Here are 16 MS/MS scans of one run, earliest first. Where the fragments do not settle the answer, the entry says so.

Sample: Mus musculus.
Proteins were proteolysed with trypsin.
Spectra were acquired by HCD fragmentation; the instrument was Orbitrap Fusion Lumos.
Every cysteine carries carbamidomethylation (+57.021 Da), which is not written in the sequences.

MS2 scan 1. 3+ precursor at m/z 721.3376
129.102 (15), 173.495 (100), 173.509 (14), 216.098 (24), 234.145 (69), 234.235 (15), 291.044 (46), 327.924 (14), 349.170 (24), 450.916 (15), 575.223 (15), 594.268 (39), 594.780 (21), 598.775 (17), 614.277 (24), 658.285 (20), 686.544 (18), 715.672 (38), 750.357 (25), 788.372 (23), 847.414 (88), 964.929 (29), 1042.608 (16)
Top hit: TNENKGQGKDDQPSSGAVDSK
Confidence: fairly confident
Other possibilities: n/a
Theoretical neutral mass: 2160.9883 Da
Cleavages seen: 7 of 20
Source protein: Rho GTPase-activating protein 18 (Arhgap18, Q8K0Q5)
Protein positions: 194-214
Explained peaks:
y1-18: 129.10
b2: 216.10
y2: 234.15
y3: 349.17
b11^2+: 594.27
b12^2+: 658.29
p-17^3+: 715.67
y8: 750.36
y16^2+: 788.37
y9: 847.41
b19^2+: 964.93

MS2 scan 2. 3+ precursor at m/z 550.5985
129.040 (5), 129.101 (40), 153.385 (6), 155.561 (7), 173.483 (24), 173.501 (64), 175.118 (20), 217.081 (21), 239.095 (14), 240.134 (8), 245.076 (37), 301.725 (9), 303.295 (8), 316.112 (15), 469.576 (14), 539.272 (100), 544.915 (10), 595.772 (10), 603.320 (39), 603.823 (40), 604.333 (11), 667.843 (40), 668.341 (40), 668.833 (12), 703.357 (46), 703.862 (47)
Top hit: DEAEKPARPCSPHR
Confidence: fairly confident
Other possibilities: n/a
Theoretical neutral mass: 1648.7740 Da
Cleavages seen: 5 of 13
Source protein: Active breakpoint cluster region-related protein (Abr, A0A571BG95)
Protein positions: 255-268
Explained peaks:
y1: 175.12
a2: 217.08
b2: 245.08
b3: 316.11
y9^2+: 539.27
p-17^3+: 544.92
y10^2+: 603.32
y10^2+ 13C: 603.82
y11^2+: 667.84
y11^2+ 13C: 668.34
y12^2+: 703.36
y12^2+ 13C: 703.86

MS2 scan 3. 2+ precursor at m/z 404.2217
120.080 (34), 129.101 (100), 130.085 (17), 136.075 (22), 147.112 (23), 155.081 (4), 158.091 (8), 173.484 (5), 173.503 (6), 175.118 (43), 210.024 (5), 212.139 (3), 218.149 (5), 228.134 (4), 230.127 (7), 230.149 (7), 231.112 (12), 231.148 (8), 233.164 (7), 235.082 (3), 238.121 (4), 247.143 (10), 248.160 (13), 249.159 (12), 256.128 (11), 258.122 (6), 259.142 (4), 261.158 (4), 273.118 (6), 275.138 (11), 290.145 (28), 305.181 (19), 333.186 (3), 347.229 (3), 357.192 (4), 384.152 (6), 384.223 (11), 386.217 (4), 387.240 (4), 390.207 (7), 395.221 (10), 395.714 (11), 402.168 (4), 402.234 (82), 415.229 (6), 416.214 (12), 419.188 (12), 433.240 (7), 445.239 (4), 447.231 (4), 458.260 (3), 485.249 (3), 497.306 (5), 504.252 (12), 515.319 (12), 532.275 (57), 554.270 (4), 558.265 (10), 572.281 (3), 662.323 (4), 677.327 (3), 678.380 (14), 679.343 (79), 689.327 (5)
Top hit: QFVQSAK
Confidence: leaning
Other possibilities: n/a
Explained peaks:
Imm-F: 120.08
y1-18: 129.10
y1-17: 130.09
y1: 147.11
y2: 218.15
b2-18: 258.12
y3: 305.18
b3-18: 357.19
p-18^2+: 395.22
p-17^2+: 395.71
y4-18: 415.23
y4-17: 416.21
y4: 433.24
b4-18: 485.25
b5-18: 572.28

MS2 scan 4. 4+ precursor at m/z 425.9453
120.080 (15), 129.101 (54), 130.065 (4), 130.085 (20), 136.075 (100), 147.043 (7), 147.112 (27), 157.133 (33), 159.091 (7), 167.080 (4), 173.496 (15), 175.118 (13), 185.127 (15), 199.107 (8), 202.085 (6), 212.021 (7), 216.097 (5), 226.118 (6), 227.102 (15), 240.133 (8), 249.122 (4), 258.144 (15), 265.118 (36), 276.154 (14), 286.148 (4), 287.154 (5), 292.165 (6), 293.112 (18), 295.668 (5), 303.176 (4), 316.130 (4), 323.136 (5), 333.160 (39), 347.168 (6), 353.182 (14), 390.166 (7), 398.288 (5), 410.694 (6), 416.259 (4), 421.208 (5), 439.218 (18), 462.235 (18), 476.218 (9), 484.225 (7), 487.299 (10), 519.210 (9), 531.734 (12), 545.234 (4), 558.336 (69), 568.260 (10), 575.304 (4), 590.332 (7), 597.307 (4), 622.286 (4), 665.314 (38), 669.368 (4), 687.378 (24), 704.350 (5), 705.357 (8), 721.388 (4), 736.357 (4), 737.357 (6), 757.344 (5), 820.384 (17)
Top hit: YKENSQMDDKWEK
Confidence: confident
Other possibilities: n/a
Theoretical neutral mass: 1699.7512 Da
Cleavages seen: 10 of 12
Source protein: Vacuolar protein sorting-associated protein 35 (Vps35, Q9EQH3)
Protein positions: 543-555
Explained peaks:
y1-18: 129.10
y1-17: 130.09
Imm-Y: 136.08
y1: 147.11
Imm-W: 159.09
y2-18: 258.14
y2: 276.15
y4-17^2+: 287.15
b2: 292.17
y4^2+: 295.67
y5^2+: 353.18
y6^2+: 410.69
b3: 421.21
y3: 462.24
y7^2+: 476.22
y8-17^2+: 531.73
int(DDKW): 545.23
y4: 590.33
b5: 622.29
y5: 705.36
y6: 820.38

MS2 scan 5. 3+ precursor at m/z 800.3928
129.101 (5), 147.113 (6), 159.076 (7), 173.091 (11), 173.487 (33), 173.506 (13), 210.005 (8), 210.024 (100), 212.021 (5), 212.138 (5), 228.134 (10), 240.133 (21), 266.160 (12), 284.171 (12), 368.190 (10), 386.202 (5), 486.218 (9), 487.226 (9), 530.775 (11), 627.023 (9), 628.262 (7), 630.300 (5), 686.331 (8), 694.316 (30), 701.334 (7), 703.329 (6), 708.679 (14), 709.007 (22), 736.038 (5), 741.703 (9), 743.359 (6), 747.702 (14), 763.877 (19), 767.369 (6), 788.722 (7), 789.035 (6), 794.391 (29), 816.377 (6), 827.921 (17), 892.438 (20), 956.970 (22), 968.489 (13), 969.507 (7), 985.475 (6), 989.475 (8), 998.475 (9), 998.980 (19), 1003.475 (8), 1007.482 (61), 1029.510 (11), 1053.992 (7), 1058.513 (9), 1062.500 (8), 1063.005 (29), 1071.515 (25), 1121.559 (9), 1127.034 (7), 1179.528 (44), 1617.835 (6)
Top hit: GTVQTEEKPREDSQLASMQHK
Confidence: confident
Other possibilities: n/a
Theoretical neutral mass: 2398.1547 Da
Cleavages seen: 12 of 20
Source protein: Microtubule-associated protein 4 (Map4, P27546)
Protein positions: 567-587
Explained peaks:
y1-18: 129.10
y1: 147.11
b2: 159.08
int(VQ): 228.13
b3-18: 240.13
y2-18: 266.16
y2: 284.17
b4-18: 368.19
b4: 386.20
y5: 630.30
y6: 701.33
y19^3+: 747.70
y13^2+: 763.88
p-18^3+: 794.39
y14^2+: 827.92
y15^2+: 892.44
y16^2+: 956.97
b18-18^2+: 985.48
y17-18^2+: 998.48
y17-17^2+: 998.98
y17^2+: 1007.48
y9: 1029.51
b19^2+: 1058.51
y18-18^2+: 1062.50
y18-17^2+: 1063.01
y18^2+: 1071.52
b20^2+: 1127.03

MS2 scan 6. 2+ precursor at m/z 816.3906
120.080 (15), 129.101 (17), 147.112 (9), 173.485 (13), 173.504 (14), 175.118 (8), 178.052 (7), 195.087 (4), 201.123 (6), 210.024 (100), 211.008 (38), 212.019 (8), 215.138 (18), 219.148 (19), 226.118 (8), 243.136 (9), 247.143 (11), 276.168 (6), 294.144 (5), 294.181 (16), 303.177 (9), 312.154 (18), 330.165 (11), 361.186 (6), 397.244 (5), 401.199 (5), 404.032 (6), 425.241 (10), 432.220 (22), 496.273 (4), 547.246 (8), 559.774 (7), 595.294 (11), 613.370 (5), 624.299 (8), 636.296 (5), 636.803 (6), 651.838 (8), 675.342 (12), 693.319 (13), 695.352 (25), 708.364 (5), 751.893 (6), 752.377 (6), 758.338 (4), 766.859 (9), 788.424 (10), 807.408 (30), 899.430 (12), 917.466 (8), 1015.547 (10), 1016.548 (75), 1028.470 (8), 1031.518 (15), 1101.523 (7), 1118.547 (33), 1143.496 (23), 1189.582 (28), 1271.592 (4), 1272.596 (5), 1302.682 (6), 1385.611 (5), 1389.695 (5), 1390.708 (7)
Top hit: VFNKDEFQNSEFK
Confidence: confident
Other possibilities: n/a
Theoretical neutral mass: 1630.7627 Da
Cleavages seen: 9 of 12
Source protein: Interferon-induced protein with tetratricopeptide repeats 2 (Ifit2, Q64112)
Protein positions: 38-50
Explained peaks:
Imm-F: 120.08
y1-18: 129.10
y1: 147.11
a2: 219.15
b2: 247.14
y2: 294.18
b3: 361.19
y5: 624.30
y10^2+: 636.30
y10^2+ 13C: 636.80
y11^2+: 693.32
y12-17^2+: 758.34
y12^2+: 766.86
y7: 899.43
y8: 1028.47
y9: 1143.50
y10: 1271.59
y10 13C: 1272.60
y11: 1385.61
Looks chimeric with: ELSLASNELKDEGAR, 2+, precursor 816.42. Ions: y1 175.12, y3 303.18, b3 330.17, y4 432.22, y5 547.25, y6 675.34, y7 788.42, y8 917.47, y10 1118.55, y11 1189.58, y13 1389.70

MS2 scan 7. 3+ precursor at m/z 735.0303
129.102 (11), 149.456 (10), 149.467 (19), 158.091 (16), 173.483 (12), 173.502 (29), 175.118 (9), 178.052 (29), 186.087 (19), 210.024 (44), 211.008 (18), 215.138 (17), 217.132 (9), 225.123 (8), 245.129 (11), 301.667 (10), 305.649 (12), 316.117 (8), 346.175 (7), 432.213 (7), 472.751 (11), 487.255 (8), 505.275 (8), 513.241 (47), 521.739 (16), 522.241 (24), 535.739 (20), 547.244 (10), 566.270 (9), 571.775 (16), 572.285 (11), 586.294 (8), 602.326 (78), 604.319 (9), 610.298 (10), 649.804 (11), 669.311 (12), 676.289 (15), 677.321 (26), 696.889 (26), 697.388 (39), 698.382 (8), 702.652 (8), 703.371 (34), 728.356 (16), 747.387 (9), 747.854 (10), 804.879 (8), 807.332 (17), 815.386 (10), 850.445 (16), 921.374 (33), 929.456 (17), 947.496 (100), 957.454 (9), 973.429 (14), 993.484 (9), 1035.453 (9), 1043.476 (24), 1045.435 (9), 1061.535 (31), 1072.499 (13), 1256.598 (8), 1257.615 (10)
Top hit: NAGDKEISGGNVNPFTPGVSSR
Confidence: confident
Other possibilities: n/a
Theoretical neutral mass: 2202.0665 Da
Cleavages seen: 11 of 21
Source protein: HEAT repeat-containing protein 5B (Heatr5b, Q8C547)
Protein positions: 1111-1132
Explained peaks:
a2: 158.09
y1: 175.12
b2: 186.09
y2-17: 245.13
y6^2+: 301.67
int(PFT): 346.18
y5-18: 487.26
y5: 505.28
b11-18^2+: 513.24
b11^2+: 522.24
b12^2+: 571.78
y11-17^2+: 572.29
y6: 602.33
b14^2+: 677.32
y7: 703.37
b7: 728.36
b8: 815.39
y8: 850.45
y9: 947.50
b11: 1043.48
y10: 1061.54
b13: 1256.60
y12-17: 1257.62

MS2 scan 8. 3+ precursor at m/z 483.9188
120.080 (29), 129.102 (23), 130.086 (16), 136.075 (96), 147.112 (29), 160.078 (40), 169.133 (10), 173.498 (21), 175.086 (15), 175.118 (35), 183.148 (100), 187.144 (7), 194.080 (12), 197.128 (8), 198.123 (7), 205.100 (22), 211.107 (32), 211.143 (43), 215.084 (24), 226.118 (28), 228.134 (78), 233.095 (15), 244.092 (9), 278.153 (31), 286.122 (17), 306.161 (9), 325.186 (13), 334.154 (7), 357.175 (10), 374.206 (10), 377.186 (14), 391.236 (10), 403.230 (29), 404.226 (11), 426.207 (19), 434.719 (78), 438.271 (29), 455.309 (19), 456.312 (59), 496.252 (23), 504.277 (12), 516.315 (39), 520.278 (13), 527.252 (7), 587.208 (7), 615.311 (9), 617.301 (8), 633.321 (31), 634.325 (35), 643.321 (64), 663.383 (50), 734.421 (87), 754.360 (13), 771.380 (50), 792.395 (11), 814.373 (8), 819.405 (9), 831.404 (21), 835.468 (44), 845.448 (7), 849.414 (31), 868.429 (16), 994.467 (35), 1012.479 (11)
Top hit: VQPIYGGTNEIMK
Confidence: confident
Other possibilities: n/a
Theoretical neutral mass: 1448.7334 Da
Cleavages seen: 10 of 12
Source protein: Long-chain specific acyl-CoA dehydrogenase, mitochondrial (Acadl, P51174)
Protein positions: 407-419
Explained peaks:
y1-18: 129.10
y1-17: 130.09
Imm-Y: 136.08
y1: 147.11
b2-17: 211.11
b2: 228.13
y2: 278.15
b3: 325.19
int(NEI): 357.18
y3-17: 374.21
y3: 391.24
b4: 438.27
y4: 520.28
y5-17: 617.30
y5: 634.33
y7: 792.40
y8-18: 831.40
y8: 849.41
y9-18: 994.47
y9: 1012.48

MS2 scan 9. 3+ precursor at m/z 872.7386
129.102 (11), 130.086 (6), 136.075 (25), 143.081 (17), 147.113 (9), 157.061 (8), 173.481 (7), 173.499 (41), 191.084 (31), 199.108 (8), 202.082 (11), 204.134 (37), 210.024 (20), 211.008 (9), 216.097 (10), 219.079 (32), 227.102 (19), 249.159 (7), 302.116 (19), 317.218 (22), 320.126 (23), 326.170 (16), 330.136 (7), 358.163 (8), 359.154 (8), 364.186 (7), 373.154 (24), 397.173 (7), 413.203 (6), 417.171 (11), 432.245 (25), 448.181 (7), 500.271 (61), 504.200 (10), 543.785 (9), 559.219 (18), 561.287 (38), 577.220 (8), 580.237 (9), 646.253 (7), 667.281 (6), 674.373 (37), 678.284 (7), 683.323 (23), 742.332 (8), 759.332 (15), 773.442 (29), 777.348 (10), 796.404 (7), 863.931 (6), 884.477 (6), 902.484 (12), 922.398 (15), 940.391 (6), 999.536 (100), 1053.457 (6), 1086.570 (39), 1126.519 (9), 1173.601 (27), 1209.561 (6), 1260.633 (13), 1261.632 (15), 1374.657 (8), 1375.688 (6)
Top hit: SMTAGESLYSSQNSSSPEVIEDIGK
Confidence: confident
Other possibilities: n/a
Theoretical neutral mass: 2615.1909 Da
Cleavages seen: 19 of 24
Source protein: Immunity-related GTPase family M protein 3 (Igtp, Q9DCE9)
Protein positions: 35-59
Explained peaks:
y1-18: 129.10
y1-17: 130.09
Imm-Y: 136.08
y1: 147.11
a2: 191.08
int(PE-28): 199.11
int(NS): 202.08
y2: 204.13
int(SQ): 216.10
b2: 219.08
int(PE): 227.10
b3-18: 302.12
y3: 317.22
b3: 320.13
int(PEV): 326.17
int(IED): 358.16
int(TAGE): 359.15
int(SLY): 364.19
b4-18: 373.15
int(SPEV): 413.20
int(SSQN): 417.17
y4: 432.25
b5: 448.18
y9^2+: 500.27
y10^2+: 543.79
b6-18: 559.22
y5: 561.29
b6: 577.22
b7-18: 646.25
y6: 674.37
int(PEVIED): 683.32
b8-18: 759.33
y7: 773.44
b8: 777.35
y8-18: 884.48
y8: 902.48
b9-18: 922.40
b9: 940.39
y9: 999.54
y10: 1086.57
y11: 1173.60
y12: 1260.63
y12 13C: 1261.63
y13: 1374.66

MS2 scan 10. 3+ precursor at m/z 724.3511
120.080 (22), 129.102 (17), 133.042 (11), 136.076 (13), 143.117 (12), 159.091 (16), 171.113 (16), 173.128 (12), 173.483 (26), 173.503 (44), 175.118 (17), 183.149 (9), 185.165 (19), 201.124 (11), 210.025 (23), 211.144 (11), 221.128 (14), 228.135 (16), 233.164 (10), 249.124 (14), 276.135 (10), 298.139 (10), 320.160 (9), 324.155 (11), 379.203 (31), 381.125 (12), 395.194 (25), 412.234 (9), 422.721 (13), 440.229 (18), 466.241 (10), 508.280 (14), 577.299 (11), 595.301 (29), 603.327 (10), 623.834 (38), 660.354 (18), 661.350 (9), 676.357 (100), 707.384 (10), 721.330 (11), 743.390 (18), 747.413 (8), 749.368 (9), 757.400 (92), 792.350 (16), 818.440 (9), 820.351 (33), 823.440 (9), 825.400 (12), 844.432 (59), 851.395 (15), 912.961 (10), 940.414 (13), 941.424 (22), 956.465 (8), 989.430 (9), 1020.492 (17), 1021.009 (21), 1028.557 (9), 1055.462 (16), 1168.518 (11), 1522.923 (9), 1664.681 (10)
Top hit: YGCPWGVPPEAISPGNVQSR
Confidence: fairly confident
Other possibilities: n/a
Theoretical neutral mass: 2170.0266 Da
Cleavages seen: 8 of 19
Source protein: Alpha-mannosidase 2 (Man2a1, P27046)
Protein positions: 379-398
Explained peaks:
Imm-C(cam): 133.04
Imm-Y: 136.08
Imm-W: 159.09
y1: 175.12
y7^2+: 379.20
b3: 381.13
int(PPEA): 395.19
y8^2+: 422.72
int(PPEAI): 508.28
y5: 603.33
y6: 660.35
y13^2+: 676.36
y7: 757.40
b7: 820.35
y8: 844.43
y10: 1028.56

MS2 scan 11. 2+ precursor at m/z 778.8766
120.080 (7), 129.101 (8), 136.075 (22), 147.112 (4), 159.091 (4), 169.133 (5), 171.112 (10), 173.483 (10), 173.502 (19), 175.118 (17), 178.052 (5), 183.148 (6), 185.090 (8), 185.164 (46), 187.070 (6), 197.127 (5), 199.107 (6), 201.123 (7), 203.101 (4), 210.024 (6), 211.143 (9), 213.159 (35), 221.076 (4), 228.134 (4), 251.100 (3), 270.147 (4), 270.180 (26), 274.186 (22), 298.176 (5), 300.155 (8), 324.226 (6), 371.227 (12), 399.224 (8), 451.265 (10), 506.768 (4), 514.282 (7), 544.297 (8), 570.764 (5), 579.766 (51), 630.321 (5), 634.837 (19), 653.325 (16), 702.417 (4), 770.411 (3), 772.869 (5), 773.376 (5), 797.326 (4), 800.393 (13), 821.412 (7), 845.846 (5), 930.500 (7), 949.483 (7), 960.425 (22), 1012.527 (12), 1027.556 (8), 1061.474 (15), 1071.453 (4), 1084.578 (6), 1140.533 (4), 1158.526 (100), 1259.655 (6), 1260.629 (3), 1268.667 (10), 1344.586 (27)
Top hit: VLGEPTCFSDYIR
Confidence: confident
Other possibilities: n/a
Theoretical neutral mass: 1555.7341 Da
Cleavages seen: 9 of 12
Explained peaks:
Imm-F: 120.08
Imm-Y: 136.08
int(LG): 171.11
y1: 175.12
a2: 185.16
int(GE): 187.07
int(PT): 199.11
b2: 213.16
b3: 270.18
int(LGE): 300.16
a4: 371.23
b4: 399.22
y3: 451.27
y9-18^2+: 570.76
y9^2+: 579.77
y5: 653.33
y6: 800.39
y7: 960.43
y8: 1061.47
y9: 1158.53
y11: 1344.59

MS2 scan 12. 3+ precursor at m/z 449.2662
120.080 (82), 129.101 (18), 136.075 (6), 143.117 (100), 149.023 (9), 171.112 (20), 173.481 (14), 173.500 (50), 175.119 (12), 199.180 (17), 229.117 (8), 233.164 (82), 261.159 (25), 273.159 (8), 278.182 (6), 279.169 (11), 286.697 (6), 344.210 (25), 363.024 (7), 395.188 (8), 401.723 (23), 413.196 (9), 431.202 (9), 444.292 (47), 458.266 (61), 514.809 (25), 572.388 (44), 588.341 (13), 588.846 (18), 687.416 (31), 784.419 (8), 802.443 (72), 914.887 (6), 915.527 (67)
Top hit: GLFIIDDKGVLR
Confidence: confident
Other possibilities: n/a
Theoretical neutral mass: 1344.7765 Da
Cleavages seen: 8 of 11
Source protein: Peroxiredoxin-4 (Prdx4, O08807)
Protein positions: 204-215
Explained peaks:
Imm-F: 120.08
a2: 143.12
b2: 171.11
y1: 175.12
int(ID): 229.12
int(LF-28): 233.16
int(LF): 261.16
y5-17^2+: 278.18
y5^2+: 286.70
y6^2+: 344.21
y7^2+: 401.72
y4: 444.29
y8^2+: 458.27
y9^2+: 514.81
y5: 572.39
y10^2+: 588.34
y10^2+ 13C: 588.85
y6: 687.42
y7: 802.44
y8: 915.53

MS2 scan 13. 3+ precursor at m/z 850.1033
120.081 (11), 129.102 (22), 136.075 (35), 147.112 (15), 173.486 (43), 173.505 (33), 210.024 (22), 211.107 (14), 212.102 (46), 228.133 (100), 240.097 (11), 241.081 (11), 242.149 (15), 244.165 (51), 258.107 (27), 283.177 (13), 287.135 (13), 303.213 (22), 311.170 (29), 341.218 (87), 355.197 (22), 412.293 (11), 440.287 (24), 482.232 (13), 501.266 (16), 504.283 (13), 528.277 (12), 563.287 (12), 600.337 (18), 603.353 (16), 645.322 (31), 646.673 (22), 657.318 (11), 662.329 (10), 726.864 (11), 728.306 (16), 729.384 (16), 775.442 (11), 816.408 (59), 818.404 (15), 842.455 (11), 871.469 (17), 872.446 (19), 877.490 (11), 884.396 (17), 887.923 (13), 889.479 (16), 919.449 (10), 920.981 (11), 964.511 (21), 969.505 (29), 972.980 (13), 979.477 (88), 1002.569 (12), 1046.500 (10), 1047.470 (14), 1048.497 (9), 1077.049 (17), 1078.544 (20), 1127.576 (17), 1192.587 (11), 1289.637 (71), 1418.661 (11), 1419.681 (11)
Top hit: VQLVYATNIQEPNVYSEVQEPK
Confidence: confident
Other possibilities: n/a
Theoretical neutral mass: 2547.2857 Da
Cleavages seen: 18 of 21
Source protein: Leupaxin (Lpxn, Q99N69)
Protein positions: 58-79
Explained peaks:
y1-18: 129.10
Imm-Y: 136.08
y1: 147.11
b2-17: 211.11
int(PN): 212.10
b2: 228.13
int(QE-18): 240.10
int(QL): 242.15
y2: 244.17
int(QE): 258.11
int(ATN): 287.14
int(PNV): 311.17
b3: 341.22
y3-18: 355.20
a4: 412.29
b4: 440.29
y4: 501.27
int(QLVY): 504.28
y5: 600.34
b5: 603.35
y11^2+: 645.32
y6: 729.38
b7: 775.44
y7: 816.41
b8-18: 871.47
b8-17: 872.45
b8: 889.48
y8: 979.48
b9: 1002.57
y18-17^2+: 1046.50
y9: 1078.54
y10: 1192.59
y11: 1289.64
y12: 1418.66

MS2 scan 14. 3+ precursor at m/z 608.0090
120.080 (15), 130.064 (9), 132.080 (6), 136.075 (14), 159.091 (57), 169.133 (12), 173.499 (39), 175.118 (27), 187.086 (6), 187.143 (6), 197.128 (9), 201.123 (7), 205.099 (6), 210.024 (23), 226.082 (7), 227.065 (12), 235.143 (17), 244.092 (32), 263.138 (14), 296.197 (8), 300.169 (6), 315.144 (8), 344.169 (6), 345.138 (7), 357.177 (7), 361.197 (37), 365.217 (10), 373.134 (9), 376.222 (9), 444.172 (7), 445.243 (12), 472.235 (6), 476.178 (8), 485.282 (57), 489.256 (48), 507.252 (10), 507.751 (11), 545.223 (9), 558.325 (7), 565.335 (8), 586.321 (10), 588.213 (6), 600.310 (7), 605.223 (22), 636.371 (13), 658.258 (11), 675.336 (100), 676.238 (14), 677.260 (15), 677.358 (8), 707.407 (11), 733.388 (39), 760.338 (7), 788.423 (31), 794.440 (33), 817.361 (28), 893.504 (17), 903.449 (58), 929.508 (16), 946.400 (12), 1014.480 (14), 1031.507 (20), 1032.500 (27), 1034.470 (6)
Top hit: AKADSLFPVVSAASIFAK
Confidence: fairly confident
Other possibilities: n/a
Theoretical neutral mass: 1821.0036 Da
Cleavages seen: 8 of 17
Source protein: Ribonuclease H2 subunit A (Rnaseh2a, Q9CWY8)
Protein positions: 167-184
Explained peaks:
Imm-F: 120.08
y2-17: 201.12
y3: 365.22
a6: 558.33
y5: 565.34
b6: 586.32
y6: 636.37
y7: 707.41
b7: 733.39
y8: 794.44
y9: 893.50
b9: 929.51
Looks chimeric with: MTDQEAIQDLWQWR, 3+, precursor 607.29. Ions: y1 175.12, y2 361.20, b4 476.18, y3 489.26, b5 605.22, y4 675.34, y5 788.42, y6 903.45, y7 1031.51

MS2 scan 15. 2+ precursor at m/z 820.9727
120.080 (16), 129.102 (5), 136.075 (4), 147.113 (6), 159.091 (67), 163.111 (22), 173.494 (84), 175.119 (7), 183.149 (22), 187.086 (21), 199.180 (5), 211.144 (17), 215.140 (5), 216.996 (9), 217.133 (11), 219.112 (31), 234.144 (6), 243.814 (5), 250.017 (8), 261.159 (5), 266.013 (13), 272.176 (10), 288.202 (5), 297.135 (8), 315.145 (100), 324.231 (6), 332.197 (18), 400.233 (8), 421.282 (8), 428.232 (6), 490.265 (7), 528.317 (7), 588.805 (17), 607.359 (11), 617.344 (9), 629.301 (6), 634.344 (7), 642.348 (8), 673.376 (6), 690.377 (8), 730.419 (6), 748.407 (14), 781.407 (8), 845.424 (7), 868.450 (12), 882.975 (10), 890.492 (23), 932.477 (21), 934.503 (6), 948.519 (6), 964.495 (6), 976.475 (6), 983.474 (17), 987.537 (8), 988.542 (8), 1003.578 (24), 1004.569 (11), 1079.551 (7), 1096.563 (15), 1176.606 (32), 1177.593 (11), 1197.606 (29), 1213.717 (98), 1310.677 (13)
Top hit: GAWIPILTVTVQGSAK
Confidence: fairly confident
Other possibilities: n/a
Theoretical neutral mass: 1639.9297 Da
Cleavages seen: 7 of 15
Source protein: Protein MON2 homolog (Mon2, Q80TL7)
Protein positions: 448-463
Explained peaks:
y1-18: 129.10
y1: 147.11
Imm-W: 159.09
b3-18: 297.14
b3: 315.15
a4: 400.23
b4: 428.23
y5: 490.27
y12^2+: 607.36
y7: 690.38
y9: 890.49
y10: 1003.58
y12: 1213.72

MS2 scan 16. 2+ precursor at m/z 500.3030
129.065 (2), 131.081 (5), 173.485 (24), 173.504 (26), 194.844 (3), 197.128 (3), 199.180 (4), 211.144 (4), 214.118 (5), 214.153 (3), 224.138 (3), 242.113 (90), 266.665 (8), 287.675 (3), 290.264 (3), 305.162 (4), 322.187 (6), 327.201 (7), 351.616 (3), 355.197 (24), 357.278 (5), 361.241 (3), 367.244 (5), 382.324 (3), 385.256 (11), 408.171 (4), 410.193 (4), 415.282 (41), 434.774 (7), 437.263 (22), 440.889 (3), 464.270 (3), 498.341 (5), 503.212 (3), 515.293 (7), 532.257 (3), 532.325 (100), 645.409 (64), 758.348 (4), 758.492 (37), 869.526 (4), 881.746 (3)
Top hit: SGPIIFLPR
Confidence: leaning
Other possibilities: SGIPIFLPR (doubtful)
The order of two neighbouring residues is in doubt.
Explained peaks (best match):
int(PI): 211.14
a3: 214.12
b3: 242.11
y4^2+: 266.67
a4: 327.20
b4: 355.20
y3-18: 367.24
y3: 385.26
y4-17: 515.29
y4: 532.33
y5: 645.41
y6: 758.49